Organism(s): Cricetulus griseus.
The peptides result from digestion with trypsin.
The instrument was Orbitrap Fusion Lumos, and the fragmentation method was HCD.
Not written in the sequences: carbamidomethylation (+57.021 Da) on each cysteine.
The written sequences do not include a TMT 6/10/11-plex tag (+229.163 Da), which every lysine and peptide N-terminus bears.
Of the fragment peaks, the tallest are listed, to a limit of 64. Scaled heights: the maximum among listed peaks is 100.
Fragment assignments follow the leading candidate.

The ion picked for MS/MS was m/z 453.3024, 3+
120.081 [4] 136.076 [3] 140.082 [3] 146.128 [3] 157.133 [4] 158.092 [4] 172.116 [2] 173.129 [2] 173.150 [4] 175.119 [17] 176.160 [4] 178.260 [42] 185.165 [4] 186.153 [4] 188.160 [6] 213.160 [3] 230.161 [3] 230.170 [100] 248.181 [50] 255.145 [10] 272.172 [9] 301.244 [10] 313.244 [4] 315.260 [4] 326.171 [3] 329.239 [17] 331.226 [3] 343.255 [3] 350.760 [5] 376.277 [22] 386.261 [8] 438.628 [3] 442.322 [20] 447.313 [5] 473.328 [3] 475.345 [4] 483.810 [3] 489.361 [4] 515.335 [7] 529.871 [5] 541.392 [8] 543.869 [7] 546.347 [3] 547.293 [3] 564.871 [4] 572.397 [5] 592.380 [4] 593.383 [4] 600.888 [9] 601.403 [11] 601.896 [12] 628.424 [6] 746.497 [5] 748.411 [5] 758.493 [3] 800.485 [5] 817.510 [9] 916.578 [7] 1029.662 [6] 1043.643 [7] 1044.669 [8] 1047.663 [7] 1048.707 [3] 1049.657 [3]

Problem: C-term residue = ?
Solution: R, arginine.

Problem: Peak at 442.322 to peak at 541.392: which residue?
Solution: The step is 99.070; valine (V) has residue mass 99.068 and matches it.

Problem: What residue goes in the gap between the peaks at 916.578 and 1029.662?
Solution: The gap amounts to 113.084; the matching residue is leucine or isoleucine (L/I) at residue mass 113.084.

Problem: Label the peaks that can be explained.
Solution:
158.092  y1-NH3
175.119  y1
230.170  tag ion
255.145  y2-NH3
272.172  y2
301.244  a1
329.239  b1
442.322  b2
515.335  y7++
541.392  b3
543.869  b6++
546.347  int(STK)
628.424  b4
800.485  y5-NH3
817.510  y5
916.578  y6
1029.662  y7

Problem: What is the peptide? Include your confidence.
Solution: {"VLVSTKPR": 0.99}

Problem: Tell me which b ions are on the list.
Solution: b1, b2, b3, b4 and b6.